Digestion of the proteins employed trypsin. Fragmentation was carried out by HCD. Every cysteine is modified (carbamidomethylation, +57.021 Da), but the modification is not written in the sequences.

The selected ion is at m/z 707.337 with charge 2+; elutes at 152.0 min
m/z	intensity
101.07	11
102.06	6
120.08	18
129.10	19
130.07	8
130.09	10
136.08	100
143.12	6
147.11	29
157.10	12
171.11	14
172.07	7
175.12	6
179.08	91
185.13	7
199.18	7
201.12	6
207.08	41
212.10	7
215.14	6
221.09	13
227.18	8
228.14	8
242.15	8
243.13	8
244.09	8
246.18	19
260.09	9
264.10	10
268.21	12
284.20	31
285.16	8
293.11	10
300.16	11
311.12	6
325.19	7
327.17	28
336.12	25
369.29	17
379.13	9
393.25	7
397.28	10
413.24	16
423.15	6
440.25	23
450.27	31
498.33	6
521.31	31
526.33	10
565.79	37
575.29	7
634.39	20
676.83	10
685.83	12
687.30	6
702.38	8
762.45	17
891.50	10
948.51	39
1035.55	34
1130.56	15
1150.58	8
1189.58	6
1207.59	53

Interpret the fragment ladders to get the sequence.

The precursor appears at m/z 707.337 with charge 2+; its neutral mass is 1412.659 Da.

With water plus a proton (19.018) as the starting point, the y ladder from the C-terminus reads:
y1 147.11: +128.09 = K
y2 246.18: +99.07 = V
y3 393.25: +147.07 = F
y4 450.27: +57.02 = G
y5 521.31: +71.04 = A
y6 634.39: +113.08 = L/I
y7 762.45: +128.06 = Q
y8 891.50: +129.05 = E
y9 948.51: +57.01 = G
y10 1035.55: +87.04 = S
y11 1150.58: +115.03 = D
y12 1207.59: +57.01 = G
From the last y ion up to MH+: 206.08 = Y with the terminal +43.01

b ladder as read from the N-terminus, with a proton (1.007) as the base:
b1 207.08: +206.07 = Y with the terminal +43.01
b2 264.10: +57.02 = G
b3 379.13: +115.03 = D

Assigned peptide (carb)-YGDSGEQIAGFVK, theoretical mass 1412.657 Da. The ladders do not distinguish L from I.

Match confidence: 99%
Ions assigned:
101.07 → imm Q
102.06 → imm E
120.08 → imm F
129.10 → y1-H2O
130.09 → y1-NH3
136.08 → imm Y
147.11 → y1
179.08 → a1
185.13 → int(IA)
207.08 → b1
242.15 → int(QI)
246.18 → y2
260.09 → int(GDS)
264.10 → b2
379.13 → b3
393.25 → y3
450.27 → y4
521.31 → y5
634.39 → y6
762.45 → y7
891.50 → y8
948.51 → y9
1035.55 → y10
1150.58 → y11
1189.58 → y12-H2O
1207.59 → y12